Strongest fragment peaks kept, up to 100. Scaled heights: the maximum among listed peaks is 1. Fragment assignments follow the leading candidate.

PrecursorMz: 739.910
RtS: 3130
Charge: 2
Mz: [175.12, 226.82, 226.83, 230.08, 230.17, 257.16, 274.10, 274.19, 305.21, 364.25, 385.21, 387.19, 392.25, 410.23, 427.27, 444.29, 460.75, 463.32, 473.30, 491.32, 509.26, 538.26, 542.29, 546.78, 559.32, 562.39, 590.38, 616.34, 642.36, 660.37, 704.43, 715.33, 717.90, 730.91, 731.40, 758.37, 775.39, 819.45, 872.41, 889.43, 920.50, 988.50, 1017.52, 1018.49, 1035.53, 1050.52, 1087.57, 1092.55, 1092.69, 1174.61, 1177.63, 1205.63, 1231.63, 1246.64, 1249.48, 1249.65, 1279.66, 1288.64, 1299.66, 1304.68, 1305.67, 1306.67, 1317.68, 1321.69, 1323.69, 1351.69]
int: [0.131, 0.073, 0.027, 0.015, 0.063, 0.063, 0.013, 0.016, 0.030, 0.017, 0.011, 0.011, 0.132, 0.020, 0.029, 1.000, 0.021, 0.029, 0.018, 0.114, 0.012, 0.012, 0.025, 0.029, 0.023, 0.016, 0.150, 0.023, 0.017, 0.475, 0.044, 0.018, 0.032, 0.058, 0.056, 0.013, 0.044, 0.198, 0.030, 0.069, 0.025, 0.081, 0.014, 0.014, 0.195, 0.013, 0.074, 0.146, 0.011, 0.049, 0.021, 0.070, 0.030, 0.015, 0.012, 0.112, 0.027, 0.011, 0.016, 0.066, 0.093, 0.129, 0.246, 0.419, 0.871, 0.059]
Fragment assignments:
y1 175.12
y2 274.19
y4 444.29
y5 559.32
y6 660.37
y7 775.39
y8 889.43
y9 988.50
y10 1087.57
b1 392.25
b2 491.32
b3 590.38
b4 704.43
b5 819.45
b6 920.50
b7 1035.53
b8 1092.55
b9 1205.63
y2-17 257.16
y4-17 427.27
y5-17 542.29
y6-18 642.36
y7-17 758.37
y8-17 872.41
b2-18 473.30
b7-18 1017.52
b7-17 1018.49
a1 364.25
a2 463.32
a3 562.39
a9 1177.63
p-18^2 730.91
p-17^2 731.40
int ND 230.08
int TDG 274.10
int DGIV 385.21
int TDGI 387.19
cleaved tag 305.21
Peptide: [+304.2071]-SVVNDTDGIVR
ID confidence: 99%
Calculated mass: 1477.8061 Da; Explained intensity: 58%; Bonds covered: 10 of 10; Precursor neutral mass: 1477.805 Da; Stretches of unproven order: none

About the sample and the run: Proteins were proteolysed with trypsin. For these measurements the instrument was Orbitrap Fusion Lumos.